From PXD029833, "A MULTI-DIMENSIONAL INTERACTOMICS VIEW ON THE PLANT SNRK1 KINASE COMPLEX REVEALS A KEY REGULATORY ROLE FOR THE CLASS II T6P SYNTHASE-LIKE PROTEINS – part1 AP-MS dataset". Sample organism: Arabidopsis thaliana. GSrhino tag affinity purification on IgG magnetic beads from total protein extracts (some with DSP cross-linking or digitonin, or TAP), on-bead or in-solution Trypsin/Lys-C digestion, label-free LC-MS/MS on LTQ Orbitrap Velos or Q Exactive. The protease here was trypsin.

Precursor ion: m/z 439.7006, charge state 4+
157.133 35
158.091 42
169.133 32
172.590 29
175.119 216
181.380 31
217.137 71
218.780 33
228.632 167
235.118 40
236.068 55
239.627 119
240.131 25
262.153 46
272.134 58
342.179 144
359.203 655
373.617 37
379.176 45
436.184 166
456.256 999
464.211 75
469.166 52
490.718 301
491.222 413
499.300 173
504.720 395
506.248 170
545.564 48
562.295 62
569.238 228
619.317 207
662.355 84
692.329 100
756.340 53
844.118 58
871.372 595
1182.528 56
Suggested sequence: DRPHYSDHEYPPSR (prob. 0.99)
Mods: none
Chemical formula: C76H106N24O25
Mass error: -1.6 ppm
Share of listed intensity explained: 69%
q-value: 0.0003
Ion assignments: 175.119 y1; 262.153 y2; 359.203 y3; 456.256 y4; 228.632 y4^2; 619.317 y5; 272.134 b2; 506.248 b4; 756.340 b6; 871.372 b7; 436.184 b7^2; 504.720 b8^2; 569.238 b9^2; 158.091 y1-17; 342.179 y3-17; 235.118 internal-PH; 469.166 internal-SDHE